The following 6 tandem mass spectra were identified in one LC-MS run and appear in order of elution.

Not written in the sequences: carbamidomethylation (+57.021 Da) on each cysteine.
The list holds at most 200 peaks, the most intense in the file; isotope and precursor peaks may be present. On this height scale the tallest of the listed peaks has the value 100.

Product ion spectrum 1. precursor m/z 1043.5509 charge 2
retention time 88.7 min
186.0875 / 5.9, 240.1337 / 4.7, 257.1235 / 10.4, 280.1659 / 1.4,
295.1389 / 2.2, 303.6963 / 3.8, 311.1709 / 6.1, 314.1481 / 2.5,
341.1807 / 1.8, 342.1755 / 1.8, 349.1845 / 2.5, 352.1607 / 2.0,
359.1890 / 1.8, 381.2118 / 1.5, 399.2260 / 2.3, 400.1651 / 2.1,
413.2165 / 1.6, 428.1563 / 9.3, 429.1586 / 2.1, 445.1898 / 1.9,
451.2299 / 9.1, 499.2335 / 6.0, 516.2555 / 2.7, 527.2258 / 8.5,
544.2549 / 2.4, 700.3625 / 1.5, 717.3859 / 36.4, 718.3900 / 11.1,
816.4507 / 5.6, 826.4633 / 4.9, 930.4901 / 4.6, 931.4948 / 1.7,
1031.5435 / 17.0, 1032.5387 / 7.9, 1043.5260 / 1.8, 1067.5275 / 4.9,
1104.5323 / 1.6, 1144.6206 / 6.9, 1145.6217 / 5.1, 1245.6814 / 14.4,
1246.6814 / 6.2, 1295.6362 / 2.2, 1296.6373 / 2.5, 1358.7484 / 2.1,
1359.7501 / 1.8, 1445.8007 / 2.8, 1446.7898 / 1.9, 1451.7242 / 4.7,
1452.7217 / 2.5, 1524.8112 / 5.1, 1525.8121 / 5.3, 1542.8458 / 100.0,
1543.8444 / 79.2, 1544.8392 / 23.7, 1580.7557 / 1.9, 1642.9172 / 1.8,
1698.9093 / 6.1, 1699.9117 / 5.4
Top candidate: ANAMGVPSLTITNVPGSTLSR [0.99]
Monoisotopic mass: 2085.0888 Da
Mass error: -0.8 ppm
Peak identities: 186.09 is b2, 257.12 is b3, 311.17 is internal NVP, 341.18 is internal GVPS, 359.19 is internal GSTL, 428.16 is b5-17, 429.16 is b5-17 iso1, 445.19 is b5, 516.26 is a6, 527.23 is b6-17, 544.25 is b6, 700.36 is y7-17, 717.39 is y7, 718.39 is y7 iso1, 816.45 is y8, 930.49 is y9, 931.49 is y9 iso1, 1031.54 is y10, 1032.54 is y10 iso1, 1144.62 is y11, 1145.62 is y11 iso1, 1245.68 is y12, 1246.68 is y12 iso1, 1358.75 is y13, 1359.75 is y13 iso1, 1445.80 is y14, 1524.81 is y15-18, 1525.81 is y15-17, 1542.85 is y15, 1543.84 is y15 iso1, 1544.84 is y15 iso2, 1698.91 is y17, 1699.91 is y17 iso1

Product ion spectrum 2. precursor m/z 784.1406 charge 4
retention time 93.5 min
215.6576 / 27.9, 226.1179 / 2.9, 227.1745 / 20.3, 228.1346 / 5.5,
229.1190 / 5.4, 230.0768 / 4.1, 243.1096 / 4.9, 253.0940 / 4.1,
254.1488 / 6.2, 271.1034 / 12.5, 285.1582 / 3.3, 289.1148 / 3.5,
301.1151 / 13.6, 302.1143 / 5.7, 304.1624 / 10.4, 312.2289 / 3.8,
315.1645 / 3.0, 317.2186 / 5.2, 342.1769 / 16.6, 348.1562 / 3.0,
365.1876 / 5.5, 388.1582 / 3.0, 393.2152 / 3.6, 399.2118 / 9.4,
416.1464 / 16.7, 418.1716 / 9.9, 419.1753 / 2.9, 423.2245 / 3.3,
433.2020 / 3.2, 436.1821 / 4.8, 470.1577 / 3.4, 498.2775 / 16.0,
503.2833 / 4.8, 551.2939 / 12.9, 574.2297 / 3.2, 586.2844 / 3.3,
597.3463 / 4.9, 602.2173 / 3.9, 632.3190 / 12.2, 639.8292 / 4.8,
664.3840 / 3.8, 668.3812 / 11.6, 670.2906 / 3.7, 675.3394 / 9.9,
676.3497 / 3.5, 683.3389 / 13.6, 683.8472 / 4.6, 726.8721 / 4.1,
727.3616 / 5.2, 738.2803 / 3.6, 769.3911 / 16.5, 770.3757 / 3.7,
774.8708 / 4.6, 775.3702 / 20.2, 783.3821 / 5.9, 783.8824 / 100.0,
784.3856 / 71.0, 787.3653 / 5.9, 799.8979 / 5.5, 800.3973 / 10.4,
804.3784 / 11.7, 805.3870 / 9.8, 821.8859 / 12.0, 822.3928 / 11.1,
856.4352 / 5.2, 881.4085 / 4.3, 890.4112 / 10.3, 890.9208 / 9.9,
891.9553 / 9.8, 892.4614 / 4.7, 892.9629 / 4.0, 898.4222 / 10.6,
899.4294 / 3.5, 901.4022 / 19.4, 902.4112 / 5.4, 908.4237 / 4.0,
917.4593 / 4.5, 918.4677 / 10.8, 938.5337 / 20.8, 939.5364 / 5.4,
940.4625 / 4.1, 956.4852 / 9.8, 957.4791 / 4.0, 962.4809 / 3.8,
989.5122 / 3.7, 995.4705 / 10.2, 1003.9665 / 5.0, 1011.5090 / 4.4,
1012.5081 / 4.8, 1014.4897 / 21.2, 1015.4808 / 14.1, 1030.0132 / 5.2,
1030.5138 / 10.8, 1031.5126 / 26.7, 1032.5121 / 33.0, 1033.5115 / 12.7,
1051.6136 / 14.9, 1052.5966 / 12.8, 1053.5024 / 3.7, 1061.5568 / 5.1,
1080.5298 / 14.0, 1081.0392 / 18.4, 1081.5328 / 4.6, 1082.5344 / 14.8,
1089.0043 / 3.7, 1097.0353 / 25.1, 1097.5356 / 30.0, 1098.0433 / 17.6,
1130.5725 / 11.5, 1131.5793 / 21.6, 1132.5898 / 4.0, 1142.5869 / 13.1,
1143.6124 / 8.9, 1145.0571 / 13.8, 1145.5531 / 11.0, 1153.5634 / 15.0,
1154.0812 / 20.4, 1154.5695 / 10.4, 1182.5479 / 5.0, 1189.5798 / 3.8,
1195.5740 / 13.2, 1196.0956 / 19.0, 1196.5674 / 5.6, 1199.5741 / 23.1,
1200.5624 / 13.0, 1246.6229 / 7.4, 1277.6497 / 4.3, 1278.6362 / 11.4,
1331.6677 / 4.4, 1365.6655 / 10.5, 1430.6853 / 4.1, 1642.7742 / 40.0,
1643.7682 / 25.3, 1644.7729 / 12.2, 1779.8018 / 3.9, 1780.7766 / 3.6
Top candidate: ILDANDWLSVQVHPDNAYALEHEGELGK [0.90]
Monoisotopic mass: 3132.5152 Da
Mass error: +5.8 ppm
Peak identities: 227.17 is b2, 301.12 is internal DAN, 315.16 is internal SVQ, 317.22 is y3, 503.28 is y5, 632.32 is y6, 769.39 is y7, 821.89 is y15^2+, 822.39 is y15^2+ iso1, 881.41 is y8-17, 890.41 is y16^2+, 890.92 is y16^2+ iso1, 898.42 is y8, 899.43 is y8 iso1, 995.47 is y18-17^2+, 1003.97 is y18^2+, 1011.51 is y9, 1012.51 is y9 iso1, 1053.50 is y19^2+, 1082.53 is y10, 1097.04 is y20^2+, 1097.54 is y20^2+ iso1, 1098.04 is y20^2+ iso2, 1145.06 is y21-17^2+, 1145.55 is y21-17^2+ iso1, 1153.56 is y21^2+, 1246.62 is y22^2+, 1430.69 is y13, 1642.77 is y15, 1643.77 is y15 iso1, 1644.77 is y15 iso2, 1779.80 is y16
Likely interfering peptide: KAPQIIASELVGQINNSYFEK, charge 3, m/z 783.75; its peaks: 423.22 is y3, 586.28 is y4, 901.40 is y7, 1014.49 is y8, 1051.61 is b10

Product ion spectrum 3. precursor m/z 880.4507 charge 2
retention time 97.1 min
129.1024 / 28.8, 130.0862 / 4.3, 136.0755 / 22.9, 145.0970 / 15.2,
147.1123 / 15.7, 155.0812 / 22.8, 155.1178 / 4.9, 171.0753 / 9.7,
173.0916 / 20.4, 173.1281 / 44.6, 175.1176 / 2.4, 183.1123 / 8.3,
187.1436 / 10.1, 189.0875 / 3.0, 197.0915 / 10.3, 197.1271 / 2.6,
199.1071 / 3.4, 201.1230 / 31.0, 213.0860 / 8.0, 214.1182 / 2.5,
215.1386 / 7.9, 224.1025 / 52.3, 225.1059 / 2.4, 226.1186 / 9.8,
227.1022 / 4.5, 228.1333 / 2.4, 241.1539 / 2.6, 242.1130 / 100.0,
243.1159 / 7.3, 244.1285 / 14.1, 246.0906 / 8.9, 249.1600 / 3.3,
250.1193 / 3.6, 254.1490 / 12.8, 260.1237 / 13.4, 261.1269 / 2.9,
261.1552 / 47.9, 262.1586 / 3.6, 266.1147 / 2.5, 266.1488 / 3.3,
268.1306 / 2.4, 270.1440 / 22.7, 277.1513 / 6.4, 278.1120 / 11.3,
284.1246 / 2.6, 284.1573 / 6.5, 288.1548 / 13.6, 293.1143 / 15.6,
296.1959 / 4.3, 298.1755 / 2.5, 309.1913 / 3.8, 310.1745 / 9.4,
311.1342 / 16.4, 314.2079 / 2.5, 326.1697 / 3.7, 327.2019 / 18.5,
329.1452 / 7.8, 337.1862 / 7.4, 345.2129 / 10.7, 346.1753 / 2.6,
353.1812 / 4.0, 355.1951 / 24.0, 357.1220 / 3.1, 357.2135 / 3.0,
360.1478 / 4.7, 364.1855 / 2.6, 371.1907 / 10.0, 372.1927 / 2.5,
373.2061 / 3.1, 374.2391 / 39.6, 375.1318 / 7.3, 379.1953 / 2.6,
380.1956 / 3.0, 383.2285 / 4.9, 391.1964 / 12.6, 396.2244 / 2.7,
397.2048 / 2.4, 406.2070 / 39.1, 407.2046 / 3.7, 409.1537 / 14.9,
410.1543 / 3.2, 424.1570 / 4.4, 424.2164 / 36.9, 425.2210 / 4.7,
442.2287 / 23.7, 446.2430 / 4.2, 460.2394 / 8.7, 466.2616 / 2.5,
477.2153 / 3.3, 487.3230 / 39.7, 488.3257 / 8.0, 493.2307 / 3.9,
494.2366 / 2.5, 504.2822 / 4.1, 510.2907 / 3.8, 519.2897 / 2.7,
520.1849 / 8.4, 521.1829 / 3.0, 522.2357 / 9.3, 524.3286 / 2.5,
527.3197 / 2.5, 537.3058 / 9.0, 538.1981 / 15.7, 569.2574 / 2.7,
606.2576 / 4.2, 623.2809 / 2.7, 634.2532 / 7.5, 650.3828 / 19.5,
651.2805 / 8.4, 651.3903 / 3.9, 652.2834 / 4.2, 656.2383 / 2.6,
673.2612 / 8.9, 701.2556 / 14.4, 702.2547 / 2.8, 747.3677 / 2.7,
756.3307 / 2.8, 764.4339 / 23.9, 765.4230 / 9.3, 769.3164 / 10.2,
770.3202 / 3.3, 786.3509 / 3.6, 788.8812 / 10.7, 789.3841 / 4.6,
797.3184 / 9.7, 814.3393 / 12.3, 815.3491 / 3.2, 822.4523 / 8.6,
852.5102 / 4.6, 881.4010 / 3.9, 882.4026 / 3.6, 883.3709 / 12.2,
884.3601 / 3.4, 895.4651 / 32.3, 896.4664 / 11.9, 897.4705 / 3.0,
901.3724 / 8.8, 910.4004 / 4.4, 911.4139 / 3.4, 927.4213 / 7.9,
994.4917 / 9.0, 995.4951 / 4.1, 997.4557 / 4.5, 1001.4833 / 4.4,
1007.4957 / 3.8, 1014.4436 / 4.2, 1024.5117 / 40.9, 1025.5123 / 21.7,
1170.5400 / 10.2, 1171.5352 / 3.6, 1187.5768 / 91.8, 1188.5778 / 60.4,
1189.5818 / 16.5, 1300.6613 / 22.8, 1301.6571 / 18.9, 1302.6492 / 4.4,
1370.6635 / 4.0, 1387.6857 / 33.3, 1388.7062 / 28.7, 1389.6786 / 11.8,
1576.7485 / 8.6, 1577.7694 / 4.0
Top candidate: ATSLSIYEMNYLLNK [0.99]
Monoisotopic mass: 1758.8862 Da
Mass error: +0.4 ppm
Peak identities: 129.10 is y1-18, 130.09 is y1-17, 136.08 is Y immonium, 145.10 is a2, 147.11 is y1, 155.08 is b2-18, 171.08 is internal TS-18, 173.09 is b2, 173.13 is internal SL-28, 183.11 is internal SL-18, 189.09 is internal TS, 201.12 is internal SL, 228.13 is internal LN, 242.11 is b3-18, 243.12 is b3-18 iso1, 244.13 is y2-17, 246.09 is internal MN, 250.12 is internal NY-28, 260.12 is b3, 261.13 is b3 iso1, 261.16 is y2, 262.16 is y2 iso1, 270.14 is internal SLS-18, 278.11 is internal NY, 288.15 is internal SLS, 293.11 is internal YE, 296.20 is internal LSI-18, 314.21 is internal LSI, 345.21 is a4, 346.18 is internal SIY-18, 355.20 is b4-18, 357.12 is internal EMN-18, 357.21 is y3-17, 364.19 is internal SIY, 373.21 is b4, 374.24 is y3, 375.13 is internal EMN, 391.20 is internal NYL, 409.15 is internal MNY, 410.15 is internal MNY iso1, 442.23 is b5-18, 460.24 is b5, 487.32 is y4, 488.33 is y4 iso1, 493.23 is internal SIYE, 494.24 is internal SIYE iso1, 504.28 is internal NYLL, 522.24 is internal MNYL, 538.20 is internal YEMN, 650.38 is y5, 651.39 is y5 iso1, 764.43 is y6, 895.47 is y7, 896.47 is y7 iso1, 897.47 is y7 iso2, 1024.51 is y8, 1025.51 is y8 iso1, 1170.54 is y9-17, 1171.54 is y9-17 iso1, 1187.58 is y9, 1188.58 is y9 iso1, 1189.58 is y9 iso2, 1300.66 is y10, 1301.66 is y10 iso1, 1302.65 is y10 iso2, 1370.66 is y11-17, 1387.69 is y11

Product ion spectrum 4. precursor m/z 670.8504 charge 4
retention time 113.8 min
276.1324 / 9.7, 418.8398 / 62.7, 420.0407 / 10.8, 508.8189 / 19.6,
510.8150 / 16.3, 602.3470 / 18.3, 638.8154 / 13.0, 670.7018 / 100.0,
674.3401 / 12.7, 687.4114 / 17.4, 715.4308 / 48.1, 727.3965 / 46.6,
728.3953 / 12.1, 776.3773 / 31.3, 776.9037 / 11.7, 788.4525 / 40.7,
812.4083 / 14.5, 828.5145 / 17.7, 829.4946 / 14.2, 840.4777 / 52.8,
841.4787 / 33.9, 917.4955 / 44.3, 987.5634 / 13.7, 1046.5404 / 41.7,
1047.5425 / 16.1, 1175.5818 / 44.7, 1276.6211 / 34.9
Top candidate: ADKAILDLFAAGFATEEETAAEIKR [0.90]
Monoisotopic mass: 2679.3756 Da
Mass error: -1.1 ppm
Peak identities: 276.13 is internal AGF, 638.82 is y11^2+, 674.34 is y12^2+, 687.41 is y6, 727.40 is b7, 728.40 is b7 iso1, 776.38 is y14^2+, 788.45 is y7, 840.48 is b8, 841.48 is b8 iso1, 917.50 is y8, 987.56 is b9, 1046.54 is y9, 1047.54 is y9 iso1, 1175.58 is y10, 1276.62 is y11

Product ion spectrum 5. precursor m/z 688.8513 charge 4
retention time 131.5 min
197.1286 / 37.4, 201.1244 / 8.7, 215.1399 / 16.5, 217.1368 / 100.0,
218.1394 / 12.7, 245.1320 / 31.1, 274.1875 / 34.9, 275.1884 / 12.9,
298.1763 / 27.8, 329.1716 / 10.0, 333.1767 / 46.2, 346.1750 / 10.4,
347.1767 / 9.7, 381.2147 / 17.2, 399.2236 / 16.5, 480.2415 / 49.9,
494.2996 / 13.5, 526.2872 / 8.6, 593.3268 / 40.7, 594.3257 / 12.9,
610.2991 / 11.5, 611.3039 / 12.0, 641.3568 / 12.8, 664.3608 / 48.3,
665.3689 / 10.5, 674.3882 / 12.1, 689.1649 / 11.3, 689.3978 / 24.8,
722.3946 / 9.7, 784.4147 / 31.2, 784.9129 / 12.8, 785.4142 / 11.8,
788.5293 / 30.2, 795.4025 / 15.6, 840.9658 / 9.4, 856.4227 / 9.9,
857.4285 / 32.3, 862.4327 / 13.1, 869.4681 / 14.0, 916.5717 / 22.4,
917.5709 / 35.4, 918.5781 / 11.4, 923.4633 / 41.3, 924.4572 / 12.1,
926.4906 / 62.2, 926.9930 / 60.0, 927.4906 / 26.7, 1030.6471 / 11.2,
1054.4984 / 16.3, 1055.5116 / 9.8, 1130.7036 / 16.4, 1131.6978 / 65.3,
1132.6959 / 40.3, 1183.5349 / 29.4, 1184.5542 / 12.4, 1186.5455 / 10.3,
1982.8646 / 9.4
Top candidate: AIPVTTIETDLDTAKEMGAMALFGEK [0.90]
Monoisotopic mass: 2751.3711 Da
Mass error: +1.8 ppm
Peak identities: 298.18 is internal PVT, 333.18 is y3, 399.22 is internal PVTT, 480.24 is y4, 593.33 is y5, 594.33 is y5 iso1, 664.36 is y6, 665.37 is y6 iso1, 795.40 is y7, 856.42 is y16^2+, 923.46 is y9, 1054.50 is y10, 1183.53 is y11, 1186.55 is y22^2+

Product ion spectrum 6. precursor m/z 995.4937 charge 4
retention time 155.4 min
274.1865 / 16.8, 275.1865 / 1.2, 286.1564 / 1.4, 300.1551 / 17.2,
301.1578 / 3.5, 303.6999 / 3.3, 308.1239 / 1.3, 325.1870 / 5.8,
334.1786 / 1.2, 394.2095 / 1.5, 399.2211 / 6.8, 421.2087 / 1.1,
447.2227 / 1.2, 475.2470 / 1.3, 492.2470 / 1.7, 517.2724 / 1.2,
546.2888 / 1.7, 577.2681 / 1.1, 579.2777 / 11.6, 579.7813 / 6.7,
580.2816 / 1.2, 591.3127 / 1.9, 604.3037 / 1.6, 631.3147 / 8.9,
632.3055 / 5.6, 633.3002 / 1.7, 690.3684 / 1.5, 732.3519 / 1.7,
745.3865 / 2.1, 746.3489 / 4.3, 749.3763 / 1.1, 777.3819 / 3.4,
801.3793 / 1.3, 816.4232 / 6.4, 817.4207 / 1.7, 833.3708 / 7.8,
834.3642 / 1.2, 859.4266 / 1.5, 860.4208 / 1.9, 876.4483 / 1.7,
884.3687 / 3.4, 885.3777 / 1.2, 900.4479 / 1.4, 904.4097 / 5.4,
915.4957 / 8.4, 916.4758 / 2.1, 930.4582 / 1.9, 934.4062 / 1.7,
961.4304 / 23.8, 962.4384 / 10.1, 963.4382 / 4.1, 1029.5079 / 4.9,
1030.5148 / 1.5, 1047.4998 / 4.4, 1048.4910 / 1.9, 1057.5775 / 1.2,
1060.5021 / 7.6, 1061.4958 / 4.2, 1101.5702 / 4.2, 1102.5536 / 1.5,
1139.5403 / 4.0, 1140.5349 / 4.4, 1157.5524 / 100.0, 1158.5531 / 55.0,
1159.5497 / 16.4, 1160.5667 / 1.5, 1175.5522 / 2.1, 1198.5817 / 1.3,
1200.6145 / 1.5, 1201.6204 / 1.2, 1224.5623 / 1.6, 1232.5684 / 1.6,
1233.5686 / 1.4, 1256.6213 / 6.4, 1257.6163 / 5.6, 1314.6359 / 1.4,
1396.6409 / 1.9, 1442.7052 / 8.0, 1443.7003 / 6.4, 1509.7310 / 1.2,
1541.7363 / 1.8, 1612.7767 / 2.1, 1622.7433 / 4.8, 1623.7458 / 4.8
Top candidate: GELVFDASDIQGYLNPQVSGYLAVWVPVGASDNQDVR [0.99]
Monoisotopic mass: 3977.9436 Da
Mass error: +0.5 ppm
Peak identities: 274.19 is y2, 286.16 is internal VW, 300.16 is b3, 301.16 is b3 iso1, 308.12 is internal SGY, 325.19 is internal LNP, 399.22 is b4, 421.21 is internal SGYL, 517.27 is y4, 546.29 is b5, 579.28 is y11^2+, 579.78 is y11^2+ iso1, 580.28 is y11^2+ iso2, 631.31 is y5, 632.31 is internal PQVSGY, 732.35 is b7, 746.35 is y6, 801.38 is b8-18, 833.37 is y7, 904.41 is y8, 934.41 is b9, 961.43 is y9, 962.44 is y9 iso1, 963.44 is y9 iso2, 1047.50 is b10, 1060.50 is y10, 1139.54 is y11-18, 1140.53 is y11-17, 1157.55 is y11, 1158.55 is y11 iso1, 1159.55 is y11 iso2, 1175.55 is b11, 1232.57 is b12, 1233.57 is b12 iso1, 1256.62 is y12, 1257.62 is y12 iso1, 1442.71 is y13, 1443.70 is y13 iso1, 1612.78 is y15, 1622.74 is b15, 1623.75 is b15 iso1

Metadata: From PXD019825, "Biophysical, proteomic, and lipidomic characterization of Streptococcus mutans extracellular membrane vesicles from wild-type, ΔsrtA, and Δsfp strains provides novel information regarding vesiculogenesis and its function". In terms of species, the sample is from Streptococcus mutans serotype C. The sample: material: cytoplasmic membrane; medium: Terleckyj defined medium; genotype: srtA deletion. Protein digestion was performed with trypsin. Acquisition instrument: Q Exactive HF.